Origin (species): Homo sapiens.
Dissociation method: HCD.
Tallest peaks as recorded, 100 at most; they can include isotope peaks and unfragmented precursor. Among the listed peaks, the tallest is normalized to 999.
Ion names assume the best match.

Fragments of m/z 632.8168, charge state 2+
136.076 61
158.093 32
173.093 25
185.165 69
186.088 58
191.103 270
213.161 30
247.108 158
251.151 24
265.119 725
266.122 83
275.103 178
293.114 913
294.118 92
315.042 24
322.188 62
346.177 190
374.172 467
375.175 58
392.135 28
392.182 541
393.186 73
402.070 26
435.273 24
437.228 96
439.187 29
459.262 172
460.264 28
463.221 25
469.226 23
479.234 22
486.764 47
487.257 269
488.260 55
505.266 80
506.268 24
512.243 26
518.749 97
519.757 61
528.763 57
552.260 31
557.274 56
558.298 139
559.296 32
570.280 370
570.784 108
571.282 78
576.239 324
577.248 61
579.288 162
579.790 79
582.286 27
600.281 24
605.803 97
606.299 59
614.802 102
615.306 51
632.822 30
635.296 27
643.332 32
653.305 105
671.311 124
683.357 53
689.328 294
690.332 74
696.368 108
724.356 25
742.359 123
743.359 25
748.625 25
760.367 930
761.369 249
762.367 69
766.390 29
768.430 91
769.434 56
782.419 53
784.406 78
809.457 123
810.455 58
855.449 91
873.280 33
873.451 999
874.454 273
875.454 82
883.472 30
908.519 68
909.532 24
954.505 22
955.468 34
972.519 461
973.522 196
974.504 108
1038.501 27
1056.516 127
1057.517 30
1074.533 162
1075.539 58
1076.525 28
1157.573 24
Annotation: imm. Y at 136.076; y2-H2O at 173.093; VI-CO internal at 185.165; y2 at 191.103; VI internal at 213.161; LH internal at 251.151; a2 at 265.119; a2+i at 266.122; b2-H2O at 275.103; b2 at 293.114; b2+i at 294.118; ALH internal at 322.188; b3-H2O at 374.172; b3-H2O+i at 375.175; b3 at 392.182; b3+i at 393.186; IALH internal at 435.273; y8(2+) at 437.228; y4 at 439.187; ALHM(ox) internal at 469.226; y9(2+) at 486.764; b4-H2O at 487.257; b4-H2O+i at 488.260; b4 at 505.266; b4+i at 506.268; y5-CH4SO at 512.243; b9-H2O(2+) at 528.763; b5-H2O at 558.298; b5-H2O+i at 559.296; b10-H2O(2+) at 579.288; b10-H2O(2+)+i at 579.790; y6 at 689.328; y6+i at 690.332; y7-CH4SO at 696.368; y7-H2O at 742.359; y7-H2O+i at 743.359; y7 at 760.367; y7+i at 761.369; y7+2i at 762.367; y8-CH4SO at 809.457; y8-CH4SO+i at 810.455; y8 at 873.451; y8+i at 874.454; y8+2i at 875.454; y9-CH4SO at 908.519; y9-H2O at 954.505; b8-H2O at 955.468; y9 at 972.519; y9+i at 973.522; b9-H2O at 1056.516; b9-H2O+i at 1057.517; b9 at 1074.533; b9+i at 1075.539; b10-H2O at 1157.573
Top hit: EYVIALHM(ox)TTA - 99%
Mods: oxidation on M8
Elemental formula: C56H89N13O18S
Calculated mass: 1263.6169 Da
Matched intensity: 74%
Protein: Recoverin (RCVRN, P35243)
Species: Homo sapiens